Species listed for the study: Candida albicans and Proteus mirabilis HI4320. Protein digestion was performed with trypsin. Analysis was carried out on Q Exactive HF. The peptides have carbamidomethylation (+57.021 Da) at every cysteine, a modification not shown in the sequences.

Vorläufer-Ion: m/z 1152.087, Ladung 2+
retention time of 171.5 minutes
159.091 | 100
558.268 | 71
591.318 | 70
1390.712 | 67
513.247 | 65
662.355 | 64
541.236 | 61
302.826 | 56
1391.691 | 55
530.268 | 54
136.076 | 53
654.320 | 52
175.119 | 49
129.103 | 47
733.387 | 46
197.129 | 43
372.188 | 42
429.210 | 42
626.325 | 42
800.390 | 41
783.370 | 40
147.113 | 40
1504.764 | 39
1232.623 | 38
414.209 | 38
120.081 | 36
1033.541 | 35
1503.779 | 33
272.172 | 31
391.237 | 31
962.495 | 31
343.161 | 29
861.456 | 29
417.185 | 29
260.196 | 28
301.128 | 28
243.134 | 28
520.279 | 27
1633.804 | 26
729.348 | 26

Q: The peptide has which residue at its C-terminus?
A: Lysine (K)

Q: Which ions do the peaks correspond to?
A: y1 at 147.113 | y2 at 260.196 | y3 at 391.237 | y4 at 520.279 | y5 at 591.318 | y6 at 662.355 | y7 at 733.387 | y8 at 861.456 | y9 at 962.495 | y10 at 1033.541 | y12 at 1232.623 | y14 at 1390.712 | y15 at 1503.779 | b4 at 372.188 | b5 at 558.268 | b7 at 800.390 | y1-H2O at 129.103 | b5-NH3 at 541.236 | b6-NH3 at 654.320 | b7-NH3 at 783.370 | a5 at 530.268 | int LE at 243.134 | int NW at 301.128 | int AAAE at 343.161 | int WLE at 429.210 | immonium W at 159.091

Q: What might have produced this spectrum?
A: LGSNWLEISAAQATQAAAEMLK
Estimated probability: 99%

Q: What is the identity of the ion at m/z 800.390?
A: The ion b7 accounts for m/z 800.390: the first 7 residues (LGSNWLE), charge 1+.